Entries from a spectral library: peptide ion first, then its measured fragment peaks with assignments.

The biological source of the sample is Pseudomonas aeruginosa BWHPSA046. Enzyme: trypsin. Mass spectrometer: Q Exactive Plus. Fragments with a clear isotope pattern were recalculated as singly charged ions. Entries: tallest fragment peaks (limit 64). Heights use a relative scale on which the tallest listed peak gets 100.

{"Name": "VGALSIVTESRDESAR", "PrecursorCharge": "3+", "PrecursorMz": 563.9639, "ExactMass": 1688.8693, "masses": [120.081, 127.087, 129.102, 136.075, 149.044, 157.097, 157.133, 159.077, 159.092, 167.055, 168.056, 173.129, 175.087, 175.119, 186.087, 199.180, 201.123, 228.135, 239.095, 299.061, 307.164, 322.188, 334.154, 335.160, 359.028, 387.190, 393.139, 418.996, 419.997, 458.975, 475.002, 490.255, 493.014, 522.622, 523.242, 525.740, 562.295, 575.281, 598.270, 631.828, 632.356, 642.274, 654.338, 664.373, 675.331, 676.349, 692.337, 708.390, 747.397, 748.398, 749.432, 767.408, 767.896, 790.396, 791.401, 792.412, 795.904, 816.387, 820.471, 842.449, 857.483, 1063.486, 1163.627, 1462.759], "heights": [35, 12, 13, 13, 35, 14, 5, 6, 6, 70, 7, 7, 15, 16, 22, 5, 5, 13, 14, 10, 10, 6, 11, 12, 33, 5, 6, 15, 16, 7, 100, 9, 19, 13, 11, 6, 5, 10, 12, 15, 5, 5, 8, 14, 60, 13, 6, 5, 11, 13, 35, 11, 5, 6, 8, 14, 52, 9, 6, 22, 5, 19, 37, 20], "assignment": ["", "", "a2", "", "", "b2", "", "", "", "", "", "", "", "y1", "", "", "", "b3", "", "", "", "", "", "", "", "", "", "", "", "", "", "", "", "", "", "y9++", "", "y10++", "", "y11++", "", "", "", "", "y12++", "", "", "", "", "", "", "y14++", "", "", "", "", "y15++", "", "", "", "", "", "", "y13"]}
Probability: 99%

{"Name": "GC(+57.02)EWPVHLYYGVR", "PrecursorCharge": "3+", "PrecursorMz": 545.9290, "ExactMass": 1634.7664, "masses": [120.081, 127.087, 129.103, 130.065, 136.076, 152.407, 158.092, 159.092, 169.134, 175.119, 187.144, 199.070, 199.180, 201.031, 215.139, 216.098, 218.059, 240.136, 253.165, 256.094, 312.061, 347.102, 430.194, 454.243, 459.307, 463.872, 477.260, 528.288, 529.552, 539.301, 571.316, 581.488, 588.342, 613.916, 637.329, 657.334, 673.398, 675.355, 699.386, 716.398, 731.336, 748.373, 770.420, 787.454, 788.445, 887.514, 907.475, 1103.603, 1478.400, 1533.300], "heights": [100, 33, 39, 21, 46, 12, 19, 21, 23, 83, 20, 17, 35, 11, 12, 21, 33, 13, 12, 14, 10, 13, 14, 59, 24, 13, 13, 18, 13, 13, 14, 12, 30, 13, 22, 49, 28, 27, 13, 40, 14, 15, 77, 14, 13, 15, 59, 100, 16, 14], "assignment": ["", "", "", "", "imm Y", "", "y1-NH3", "imm W", "", "y1", "", "", "", "", "", "", "b2", "", "", "", "", "b3", "", "y7++", "", "", "", "", "", "", "", "", "", "", "", "y5", "", "", "", "", "b12++", "", "y6", "", "", "", "y7", "y9", "", ""]}
Probability: 99%

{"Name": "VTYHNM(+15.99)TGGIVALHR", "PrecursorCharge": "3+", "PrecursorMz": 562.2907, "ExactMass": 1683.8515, "masses": [117.492, 120.081, 127.086, 129.102, 133.077, 136.076, 142.652, 143.118, 145.060, 149.045, 157.133, 167.056, 171.112, 173.128, 175.119, 185.128, 201.123, 235.143, 246.155, 250.119, 298.186, 299.060, 312.177, 336.119, 359.029, 395.199, 418.993, 425.259, 475.002, 493.010, 496.300, 539.219, 542.271, 545.253, 553.781, 560.277, 595.365, 650.261, 675.306, 682.315, 701.382, 732.360, 758.384, 788.389, 846.408, 938.428, 951.435, 977.407, 1017.572, 1090.492, 1123.558, 1176.844], "heights": [1, 1, 4, 3, 1, 26, 1, 3, 1, 1, 4, 10, 4, 4, 13, 2, 3, 3, 4, 1, 2, 2, 2, 4, 4, 4, 4, 4, 16, 3, 12, 4, 2, 4, 2, 9, 14, 2, 15, 2, 2, 3, 3, 18, 2, 5, 2, 7, 19, 2, 100, 2], "assignment": ["", "", "", "", "", "imm Y", "", "", "", "", "", "", "", "a2", "y1", "", "b2", "", "", "", "y5++", "", "y2", "", "", "", "", "y3", "", "", "y4", "", "", "", "", "", "y5", "", "", "", "", "", "", "", "", "", "", "b9", "", "b10", "", ""]}
Probability: 99%